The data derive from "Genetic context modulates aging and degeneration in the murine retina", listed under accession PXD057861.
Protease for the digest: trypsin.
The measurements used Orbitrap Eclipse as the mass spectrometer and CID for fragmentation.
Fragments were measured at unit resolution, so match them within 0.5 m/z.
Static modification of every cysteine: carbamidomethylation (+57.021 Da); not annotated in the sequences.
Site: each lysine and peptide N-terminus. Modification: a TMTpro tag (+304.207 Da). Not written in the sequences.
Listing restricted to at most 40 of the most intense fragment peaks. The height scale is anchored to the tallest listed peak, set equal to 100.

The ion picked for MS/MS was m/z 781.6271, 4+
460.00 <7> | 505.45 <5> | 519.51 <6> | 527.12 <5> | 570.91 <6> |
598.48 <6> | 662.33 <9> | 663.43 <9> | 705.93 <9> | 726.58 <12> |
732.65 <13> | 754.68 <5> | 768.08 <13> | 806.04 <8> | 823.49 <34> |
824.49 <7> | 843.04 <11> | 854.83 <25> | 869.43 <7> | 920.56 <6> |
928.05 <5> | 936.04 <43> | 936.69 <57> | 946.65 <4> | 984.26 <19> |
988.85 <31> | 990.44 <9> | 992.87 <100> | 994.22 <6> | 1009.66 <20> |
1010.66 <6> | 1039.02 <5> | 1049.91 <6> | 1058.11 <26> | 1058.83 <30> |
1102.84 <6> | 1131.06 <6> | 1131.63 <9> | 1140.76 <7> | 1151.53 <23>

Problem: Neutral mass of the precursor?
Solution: It is 3122.479 Da, since (m/z − 1.00728) × 4 gives that value.

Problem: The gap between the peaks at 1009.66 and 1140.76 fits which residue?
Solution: Observed 131.10, residue mass 131.04, matched to methionine (M).

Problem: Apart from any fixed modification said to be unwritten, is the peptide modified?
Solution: Nope.

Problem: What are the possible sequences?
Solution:
* VDSGCWMLYERPNYQGHQYFLR	0.99

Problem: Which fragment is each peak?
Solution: 598.48: y4 | 726.58: y5 | 920.56: y7 | 854.83: y13 2+ | 936.04: y14 2+ | 992.87: y15 2+ | 662.33: y15 3+ | 1058.11: y16 2+ | 705.93: y16 3+ | 1151.53: y17 2+ | 768.08: y17 3+ | 869.43: y20 3+ | 519.51: b2 | 823.49: b5 | 1009.66: b6 | 1140.76: b7 | 1102.84: b15 2+ | 1131.06: b16 2+ | 824.49: b5 13C | 1010.66: b6 13C

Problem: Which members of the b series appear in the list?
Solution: b2, b5, b6, b7, b15 and b16.

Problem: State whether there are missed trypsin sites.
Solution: None present.

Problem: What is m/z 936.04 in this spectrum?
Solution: The ion y14 2+ accounts for m/z 936.04: the last 14 residues (YERPNYQGHQYFLR), charge 2+.

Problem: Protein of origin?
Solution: Gamma-crystallin B (Crygb, P04344), residues 38 to 59 (shared; other genes: 1).